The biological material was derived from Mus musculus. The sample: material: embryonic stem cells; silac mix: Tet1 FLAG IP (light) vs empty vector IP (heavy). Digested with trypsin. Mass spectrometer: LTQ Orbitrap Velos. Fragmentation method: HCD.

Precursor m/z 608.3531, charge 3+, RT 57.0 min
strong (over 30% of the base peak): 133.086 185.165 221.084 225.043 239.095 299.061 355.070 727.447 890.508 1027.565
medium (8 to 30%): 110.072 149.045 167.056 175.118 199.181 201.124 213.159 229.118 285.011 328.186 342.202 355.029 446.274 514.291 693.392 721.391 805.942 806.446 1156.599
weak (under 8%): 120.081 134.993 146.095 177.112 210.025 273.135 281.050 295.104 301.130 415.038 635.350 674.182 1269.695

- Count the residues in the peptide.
  Number of residues: 16.

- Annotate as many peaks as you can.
  175.118 → y1 +R
446.274 → y4 +ITG
727.447 → y7 +PAL
890.508 → y8 +Y
1027.565 → y9 +H
514.291 → y9^2
1156.599 → y10 +E
1269.695 → y11 +L
635.350 → y11^2
805.942 → y14^2 +DIL
213.159 → b2 +VL
328.186 → b3 +D
185.165 → a2
342.202 → int LDI
110.072 → imm H
806.446 → y14^2 13C

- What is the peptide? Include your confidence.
  VLDILLEHYPALITGR
Confidence: 0.99